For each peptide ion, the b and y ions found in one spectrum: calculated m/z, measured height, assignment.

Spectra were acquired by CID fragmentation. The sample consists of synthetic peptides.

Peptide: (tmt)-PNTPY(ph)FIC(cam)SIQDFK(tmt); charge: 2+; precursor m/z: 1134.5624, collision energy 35
> (376.276 14) = y1
> (441.266 15) = b2
> (523.344 100) = y2
> (542.314 33) = b3
> (620.334 2) = y8++
> (638.371 11) = y3
> (639.366 3) = b4
> (766.430 23) = y4
> (879.514 10) = y5
> (882.396 6) = b5
> (914.433 3) = y12++
> (966.546 22) = y6
> (971.455 5) = y13++
> (1029.464 11) = b6
> (1126.576 9) = y7
> (1142.548 5) = b7
> (1239.661 12) = y8
> (1302.579 9) = b8
> (1386.729 8) = y9
> (1502.695 3) = b10
> (1629.759 16) = y10
> (1630.754 11) = b11
> (1726.811 51) = y11
> (1745.781 35) = b12
> (1827.859 7) = y12
> (1892.849 9) = b13
> (1941.902 3) = y13

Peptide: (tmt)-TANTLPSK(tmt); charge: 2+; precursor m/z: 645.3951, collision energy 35
> (331.218 10) = b1
> (376.276 13) = y1
> (402.255 8) = b2
> (463.308 4) = y2
> (516.298 13) = b3
> (560.361 100) = y3
> (617.346 29) = b4
> (673.445 18) = y4
> (730.430 56) = b5
> (774.492 12) = y5
> (827.482 1) = b6
> (888.535 15) = y6
> (914.514 4) = b7
> (959.572 15) = y7

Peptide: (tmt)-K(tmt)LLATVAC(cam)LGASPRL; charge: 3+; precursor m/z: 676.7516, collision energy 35
> (272.166 3) = y5++
> (294.218 13) = b1++
> (350.760 26) = b2++
> (385.256 10) = y3
> (407.302 40) = b3++
> (437.234 3) = y8++
> (442.820 41) = b4++
> (472.288 15) = y4
> (493.344 63) = b5++
> (543.325 100) = y5
> (578.397 88) = b7++
> (587.428 10) = b1
> (600.346 75) = y6
> (658.412 46) = b8++
> (664.871 1) = y13++
> (700.512 4) = b2
> (713.430 31) = y7
> (714.954 25) = b9++
> (743.465 41) = b10++
> (778.984 26) = b11++
> (813.596 10) = b3
> (822.500 18) = b12++
> (871.026 1) = b13++
> (873.461 41) = y8
> (884.633 9) = b4
> (944.498 56) = y9
> (985.681 7) = b5
> (1043.567 15) = y10
> (1084.749 4) = b6
> (1144.614 15) = y11
> (1155.786 7) = b7
> (1215.651 15) = y12
> (1328.735 4) = y13
> (1441.820 1) = y14

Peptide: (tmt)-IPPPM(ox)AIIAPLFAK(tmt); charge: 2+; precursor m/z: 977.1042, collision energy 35
> (343.254 5) = b1
> (708.928 4) = y11++
> (757.454 4) = y12++
> (804.518 5) = y5
> (805.981 100) = y13++
> (875.555 3) = y6
> (988.639 2) = y7
> (1416.849 1) = y11
> (1610.954 13) = y13

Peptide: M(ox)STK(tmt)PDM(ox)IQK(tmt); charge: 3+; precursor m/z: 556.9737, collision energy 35
> (235.075 3) = b2
> (309.213 2) = y3++
> (347.194 7) = b4++
> (376.276 21) = y1
> (382.731 5) = y4++
> (395.720 2) = b5++
> (453.234 4) = b6++
> (488.770 100) = y6++
> (504.334 41) = y2
> (526.751 35) = b7++
> (583.293 26) = b8++
> (617.418 14) = y3
> (647.323 10) = b9++
> (667.399 12) = y7++
> (693.380 34) = b4
> (717.923 4) = y8++
> (761.439 2) = y9++
> (764.454 4) = y4
> (879.481 1) = y5
> (905.460 2) = b6
> (976.534 10) = y6

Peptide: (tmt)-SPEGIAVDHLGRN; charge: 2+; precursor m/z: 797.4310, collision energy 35
> (289.162 3) = y2
> (317.202 11) = b1
> (346.183 2) = y3
> (459.267 2) = y4
> (543.298 12) = b3
> (568.301 6) = b9++
> (596.326 100) = y5
> (600.319 7) = b4
> (624.843 13) = b10++
> (639.333 5) = y12++
> (653.354 2) = b11++
> (711.353 8) = y6
> (713.403 11) = b5
> (731.404 16) = b12++
> (784.440 5) = b6
> (810.422 2) = y7
> (881.459 8) = y8
> (883.509 8) = b7
> (994.543 2) = y9
> (998.536 92) = b8
> (1051.564 14) = y10
> (1135.594 3) = b9
> (1248.679 2) = b10
> (1277.660 25) = y12

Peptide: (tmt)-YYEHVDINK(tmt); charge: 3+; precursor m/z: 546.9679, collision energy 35
> (302.205 3) = y3++
> (376.276 14) = y1
> (409.253 4) = y5++
> (411.703 100) = b4++
> (461.237 21) = b5++
> (477.782 6) = y6++
> (490.319 51) = y2
> (518.750 76) = b6++
> (556.297 2) = b2
> (575.293 22) = b7++
> (603.403 31) = y3
> (623.835 2) = y8++
> (632.314 16) = b8++
> (685.339 32) = b3
> (718.430 78) = y4
> (817.498 14) = y5
> (822.398 22) = b4
> (921.467 1) = b5

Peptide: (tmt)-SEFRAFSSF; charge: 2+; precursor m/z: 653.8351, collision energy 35
> (253.118 14) = y2
> (317.202 18) = b1
> (340.150 3) = y3
> (375.211 37) = b4++
> (410.729 13) = b5++
> (446.245 81) = b2
> (484.264 17) = b6++
> (487.219 7) = y4
> (527.780 27) = b7++
> (558.256 2) = y5
> (571.296 76) = b8++
> (593.313 17) = b3
> (714.357 12) = y6
> (749.414 6) = b4
> (820.451 2) = b5
> (861.425 100) = y7
> (967.520 6) = b6
> (990.468 15) = y8
> (1054.552 4) = b7
> (1141.584 2) = b8

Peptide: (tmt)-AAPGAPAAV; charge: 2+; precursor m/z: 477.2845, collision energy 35
> (189.123 3) = y2
> (357.213 81) = y4
> (372.244 9) = b2
> (428.250 9) = y5
> (582.325 9) = y7
> (597.356 100) = b5
> (765.446 12) = b7
> (836.483 9) = b8

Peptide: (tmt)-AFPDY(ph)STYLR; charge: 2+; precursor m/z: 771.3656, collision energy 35
> (288.203 7) = y2
> (301.207 53) = b1
> (448.276 74) = b2
> (451.266 7) = y3
> (545.328 2) = b3
> (547.731 4) = y8++
> (552.314 5) = y4
> (621.266 8) = y9++
> (639.346 4) = y5
> (660.355 87) = b4
> (882.376 78) = y6
> (903.385 5) = b5
> (990.417 3) = b6
> (997.403 8) = y7
> (1091.465 4) = b7
> (1094.455 100) = y8
> (1241.524 40) = y9
> (1254.528 9) = b8
> (1367.612 20) = b9

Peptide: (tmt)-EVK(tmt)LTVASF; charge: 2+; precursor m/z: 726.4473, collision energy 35
> (359.213 6) = b1
> (458.281 3) = b2
> (464.815 14) = b4++
> (515.339 59) = b5++
> (564.873 71) = b6++
> (600.392 100) = b7++
> (643.908 66) = b8++
> (815.539 3) = b3
> (928.623 4) = b4
> (994.613 5) = y7
> (1029.671 3) = b5
> (1093.682 6) = y8
> (1128.739 3) = b6
> (1199.776 2) = b7